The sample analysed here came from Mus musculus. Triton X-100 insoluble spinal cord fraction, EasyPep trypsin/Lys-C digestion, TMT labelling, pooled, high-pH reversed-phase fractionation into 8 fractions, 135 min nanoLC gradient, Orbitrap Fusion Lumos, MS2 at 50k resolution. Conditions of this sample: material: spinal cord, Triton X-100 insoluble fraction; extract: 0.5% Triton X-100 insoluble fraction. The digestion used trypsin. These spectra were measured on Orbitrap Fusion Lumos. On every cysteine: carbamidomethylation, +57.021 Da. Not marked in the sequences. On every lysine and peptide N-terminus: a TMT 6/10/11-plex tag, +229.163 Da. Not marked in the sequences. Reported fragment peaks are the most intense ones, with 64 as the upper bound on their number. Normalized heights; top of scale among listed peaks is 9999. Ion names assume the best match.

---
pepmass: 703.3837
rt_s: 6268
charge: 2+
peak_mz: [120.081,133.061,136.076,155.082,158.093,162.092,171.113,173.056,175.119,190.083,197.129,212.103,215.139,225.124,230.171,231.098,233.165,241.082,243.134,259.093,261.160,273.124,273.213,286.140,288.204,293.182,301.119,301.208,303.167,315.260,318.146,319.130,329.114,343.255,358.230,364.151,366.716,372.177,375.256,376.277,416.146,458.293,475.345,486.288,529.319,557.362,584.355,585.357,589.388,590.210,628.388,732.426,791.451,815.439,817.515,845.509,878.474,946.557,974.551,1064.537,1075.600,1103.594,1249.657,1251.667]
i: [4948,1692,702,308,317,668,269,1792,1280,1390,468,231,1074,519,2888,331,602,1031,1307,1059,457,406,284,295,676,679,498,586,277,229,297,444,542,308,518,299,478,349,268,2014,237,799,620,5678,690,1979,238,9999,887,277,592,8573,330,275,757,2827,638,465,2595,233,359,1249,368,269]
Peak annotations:
120.081,immonium F
133.061,y1
171.113,LG internal
173.056,y2-NH3
190.083,y2
215.139,LE-CO internal
225.124,LE-H2O internal
230.171,tag ion
231.098,EE-CO internal
233.165,FL-CO internal
241.082,EE-H2O internal
243.134,LE internal
259.093,EE internal
261.160,FL internal
273.213,a1
286.140,y3-NH3
301.208,b1
303.167,y3
358.230,b2
372.177,LEE internal
458.293,a3
486.288,b3
557.362,a4
585.357,b4
732.426,b5
817.515,a6
845.509,b6
946.557,a7
974.551,b7
1075.600,a8
1103.594,b8
Assignment: AGQVFLEELGN (0.99)
Mods: only the fixed ones
Mass error: +5.4 ppm
Observed mass: 1404.753 Da
Order not shown by the fragments: none